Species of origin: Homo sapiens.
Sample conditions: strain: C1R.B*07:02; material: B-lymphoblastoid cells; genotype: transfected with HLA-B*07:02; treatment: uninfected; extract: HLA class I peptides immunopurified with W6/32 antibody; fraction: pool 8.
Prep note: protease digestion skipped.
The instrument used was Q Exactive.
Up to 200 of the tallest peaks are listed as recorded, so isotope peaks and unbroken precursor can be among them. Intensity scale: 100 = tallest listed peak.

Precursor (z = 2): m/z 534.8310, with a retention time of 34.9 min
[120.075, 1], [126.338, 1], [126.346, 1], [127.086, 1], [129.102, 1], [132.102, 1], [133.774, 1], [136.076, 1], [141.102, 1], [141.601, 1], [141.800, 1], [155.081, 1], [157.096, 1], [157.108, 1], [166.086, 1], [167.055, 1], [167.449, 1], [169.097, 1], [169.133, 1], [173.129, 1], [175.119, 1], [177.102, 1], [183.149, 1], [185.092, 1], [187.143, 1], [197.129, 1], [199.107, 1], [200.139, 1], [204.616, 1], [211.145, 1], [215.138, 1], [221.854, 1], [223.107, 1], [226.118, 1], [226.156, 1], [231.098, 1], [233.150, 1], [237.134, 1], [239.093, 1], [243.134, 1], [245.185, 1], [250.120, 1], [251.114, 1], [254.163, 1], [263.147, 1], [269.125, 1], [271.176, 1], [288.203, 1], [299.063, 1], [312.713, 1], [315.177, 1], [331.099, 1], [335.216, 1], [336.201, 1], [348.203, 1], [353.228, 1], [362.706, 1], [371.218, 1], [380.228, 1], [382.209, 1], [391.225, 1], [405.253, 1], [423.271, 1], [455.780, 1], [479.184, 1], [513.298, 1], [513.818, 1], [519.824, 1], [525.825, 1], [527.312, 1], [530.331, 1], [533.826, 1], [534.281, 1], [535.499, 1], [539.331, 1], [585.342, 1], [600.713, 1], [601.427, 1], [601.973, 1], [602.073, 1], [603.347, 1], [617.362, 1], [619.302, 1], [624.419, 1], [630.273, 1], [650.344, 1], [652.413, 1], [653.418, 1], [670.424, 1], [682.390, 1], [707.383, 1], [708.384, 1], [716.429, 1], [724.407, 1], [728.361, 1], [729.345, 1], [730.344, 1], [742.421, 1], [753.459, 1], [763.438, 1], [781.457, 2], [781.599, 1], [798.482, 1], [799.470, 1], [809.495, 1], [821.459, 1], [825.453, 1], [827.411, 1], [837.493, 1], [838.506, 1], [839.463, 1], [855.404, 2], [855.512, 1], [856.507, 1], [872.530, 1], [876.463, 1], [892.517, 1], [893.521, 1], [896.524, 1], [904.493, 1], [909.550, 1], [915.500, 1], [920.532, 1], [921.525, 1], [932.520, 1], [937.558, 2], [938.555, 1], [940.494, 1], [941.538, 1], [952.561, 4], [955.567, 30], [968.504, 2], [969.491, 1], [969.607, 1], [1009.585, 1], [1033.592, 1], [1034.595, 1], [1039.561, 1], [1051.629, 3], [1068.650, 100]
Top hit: VPRVSLERL
Match confidence: highly likely, 90%
PTMs: none
Chemical formula: C47H85N15O13
Monoisotopic mass: 1067.6451 Da
Precursor error: +2.2 ppm
Matched intensity: 70%
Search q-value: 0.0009
Protein match: Transcription intermediary factor 1-beta (TRIM28, Q13263)
Protein positions: 485-493
Taxon: Homo sapiens
Stretches of unproven order: V1-P2
Matched peaks:
* 132.10 = y1
* 169.13 = a2
* 197.13 = b2
* 271.18 = y2-NH3
* 288.20 = y2
* 335.22 = b3-H2O
* 336.20 = b3-NH3
* 353.23 = b3
* 391.23 = b7 2+
* 513.30 = y4-NH3
* 525.83 = prec-H2O 2+
* 530.33 = y4
* 539.33 = b5
* 617.36 = y5
* 624.42 = a6
* 652.41 = b6
* 653.42 = b6 isotope
* 716.43 = y6
* 753.46 = a7
* 763.44 = b7-H2O
* 781.46 = b7
* 855.51 = y7-NH3
* 872.53 = y7
* 920.53 = b8-NH3
* 937.56 = b8
* 938.56 = b8 isotope
* 952.56 = y8-NH3
* 1068.65 = prec